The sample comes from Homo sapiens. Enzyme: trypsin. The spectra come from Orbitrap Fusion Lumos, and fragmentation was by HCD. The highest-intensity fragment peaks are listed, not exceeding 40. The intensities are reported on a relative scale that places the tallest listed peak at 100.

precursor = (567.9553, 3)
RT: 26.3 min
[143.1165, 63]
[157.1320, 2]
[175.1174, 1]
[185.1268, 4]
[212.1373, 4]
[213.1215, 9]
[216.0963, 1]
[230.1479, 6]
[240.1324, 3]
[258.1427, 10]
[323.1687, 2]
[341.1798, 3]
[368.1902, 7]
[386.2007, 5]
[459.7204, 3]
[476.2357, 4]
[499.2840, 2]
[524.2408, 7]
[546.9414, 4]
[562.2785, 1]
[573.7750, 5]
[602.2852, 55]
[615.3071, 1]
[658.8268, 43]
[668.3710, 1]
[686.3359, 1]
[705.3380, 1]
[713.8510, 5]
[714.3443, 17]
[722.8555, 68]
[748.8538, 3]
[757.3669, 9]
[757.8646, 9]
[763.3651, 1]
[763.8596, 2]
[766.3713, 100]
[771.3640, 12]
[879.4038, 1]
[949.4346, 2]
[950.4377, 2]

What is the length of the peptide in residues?
14 amino acid residues.

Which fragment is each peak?
175.1174	y1 +R
459.7204	y7(2+)
524.2408	y8(2+) +E
573.7750	y9(2+) +V
602.2852	y10(2+) +G
658.8268	y11(2+) +I
722.8555	y12(2+) +Q
766.3713	y13(2+) +S
258.1427	b2 +[Carbamidomethyl]-LS
386.2007	b3 +Q
499.2840	b4 +I
713.8510	y12-H2O(2+)
714.3443	y12-NH3(2+)
757.3669	y13-H2O(2+)
757.8646	y13-NH3(2+)
240.1324	b2-H2O
368.1902	b3-H2O
143.1165	a1
230.1479	a2
562.2785	parent-NH3(3+)
216.0963	internal SQ

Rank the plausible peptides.
- [Carbamidomethyl]-LSQIGVENTEENRR (prob. 0.85)
- something else (prob. 0.15)

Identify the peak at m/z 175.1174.
m/z 175.1174 is y1: the last residue (R), charge 1+.

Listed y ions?
y1, y7, y8, y9, y10, y11, y12 and y13.

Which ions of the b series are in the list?
b2, b3 and b4.

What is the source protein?
Fructose-bisphosphate aldolase C (ALDOC, P09972), residues 44 to 57.